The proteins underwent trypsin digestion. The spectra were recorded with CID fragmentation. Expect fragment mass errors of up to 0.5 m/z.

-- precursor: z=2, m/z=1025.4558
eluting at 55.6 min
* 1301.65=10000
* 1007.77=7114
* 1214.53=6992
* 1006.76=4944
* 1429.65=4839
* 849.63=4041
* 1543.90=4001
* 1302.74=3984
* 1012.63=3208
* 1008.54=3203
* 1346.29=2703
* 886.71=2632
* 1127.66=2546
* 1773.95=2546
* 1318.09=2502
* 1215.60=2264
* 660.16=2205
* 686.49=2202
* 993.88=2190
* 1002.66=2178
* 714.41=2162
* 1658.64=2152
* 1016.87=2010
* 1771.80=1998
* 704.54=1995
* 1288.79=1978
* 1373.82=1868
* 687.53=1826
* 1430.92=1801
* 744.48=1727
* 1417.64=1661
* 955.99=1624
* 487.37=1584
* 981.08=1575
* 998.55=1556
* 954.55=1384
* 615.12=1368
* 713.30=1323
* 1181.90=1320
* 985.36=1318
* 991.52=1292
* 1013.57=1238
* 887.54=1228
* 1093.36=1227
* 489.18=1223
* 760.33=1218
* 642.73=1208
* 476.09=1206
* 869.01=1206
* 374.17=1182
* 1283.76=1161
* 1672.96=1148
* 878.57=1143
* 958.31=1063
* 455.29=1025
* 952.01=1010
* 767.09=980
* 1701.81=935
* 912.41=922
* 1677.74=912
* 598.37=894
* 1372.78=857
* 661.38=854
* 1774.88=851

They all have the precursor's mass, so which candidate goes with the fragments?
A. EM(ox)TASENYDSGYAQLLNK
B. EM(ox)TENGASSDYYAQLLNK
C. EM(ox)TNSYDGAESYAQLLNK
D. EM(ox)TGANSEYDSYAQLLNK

B, sequence EM(ox)TENGASSDYYAQLLNK.

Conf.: 0.99
Peak identities: 374.17 (y3) | 487.37 (y4) | 489.18 (b4-H2O) | 598.37 (y5-NH3) | 660.16 (b6-H2O) | 686.49 (y6) | 849.63 (y7) | 1012.63 (y8) | 1013.57 (y8 iso1) | 1016.87 (precursor-H2O 2+) | 1127.66 (y9) | 1214.53 (y10) | 1215.60 (y10 iso1) | 1283.76 (y11-H2O) | 1301.65 (y11) | 1302.74 (y11 iso1) | 1372.78 (y12) | 1417.64 (b13-H2O) | 1429.65 (y13) | 1543.90 (y14) | 1658.64 (b15-H2O) | 1672.96 (y15) | 1771.80 (b16-H2O) | 1773.95 (y16) | 1774.88 (y16 iso1)